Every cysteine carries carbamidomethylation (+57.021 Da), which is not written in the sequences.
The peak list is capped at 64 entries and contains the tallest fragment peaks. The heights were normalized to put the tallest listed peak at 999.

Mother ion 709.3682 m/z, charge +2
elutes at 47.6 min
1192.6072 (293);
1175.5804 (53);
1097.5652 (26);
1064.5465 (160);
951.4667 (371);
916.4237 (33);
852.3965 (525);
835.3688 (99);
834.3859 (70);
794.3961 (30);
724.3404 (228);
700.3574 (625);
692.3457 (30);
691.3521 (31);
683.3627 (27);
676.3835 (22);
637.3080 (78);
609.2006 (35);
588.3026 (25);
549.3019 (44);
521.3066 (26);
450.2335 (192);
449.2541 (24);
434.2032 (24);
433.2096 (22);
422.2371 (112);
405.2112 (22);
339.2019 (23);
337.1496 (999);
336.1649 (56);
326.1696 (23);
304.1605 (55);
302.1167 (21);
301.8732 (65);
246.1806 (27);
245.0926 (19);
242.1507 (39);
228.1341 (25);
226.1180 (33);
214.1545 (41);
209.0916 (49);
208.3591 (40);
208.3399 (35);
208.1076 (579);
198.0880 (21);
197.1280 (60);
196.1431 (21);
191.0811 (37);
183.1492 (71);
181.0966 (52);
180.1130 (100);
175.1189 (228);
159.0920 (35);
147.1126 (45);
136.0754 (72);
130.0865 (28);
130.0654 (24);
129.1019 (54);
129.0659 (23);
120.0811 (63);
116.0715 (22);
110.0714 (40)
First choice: QPQLVQSWFER
Confidence: 99%
PTMs: none | Molecular formula: C65H96N18O18 | Calculated mass: 1416.7150 Da | Backbone bonds with an ion: 8 of 10 | Neutral mass: 1416.722 Da | Order taken from the database: Q1-P2, W8-F9
Fragment annotation:
- Imm-F, 120.08
- Imm-W, 159.09
- y1, 175.12
- b2-H2O, 208.11
- b2-NH3, 209.09
- QL-CO internal, 214.15
- b2, 226.12
- VQ internal, 228.13
- QL internal, 242.15
- y2, 304.16
- b3-H2O, 336.16
- b3-NH3, 337.15
- PQL internal, 339.20
- y3-NH3, 434.20
- b4-H2O, 449.25
- b4-NH3, 450.23
- b5-NH3, 549.30
- y4, 637.31
- parent-H2O^2, 700.36
- y5, 724.34
- y6-H2O, 834.39
- y6-NH3, 835.37
- y6, 852.40
- y7, 951.47
- y8, 1064.55
- y9-NH3, 1175.58
- y9, 1192.61

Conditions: Digest: trypsin. MS/MS on Q Exactive, fragmentation by HCD.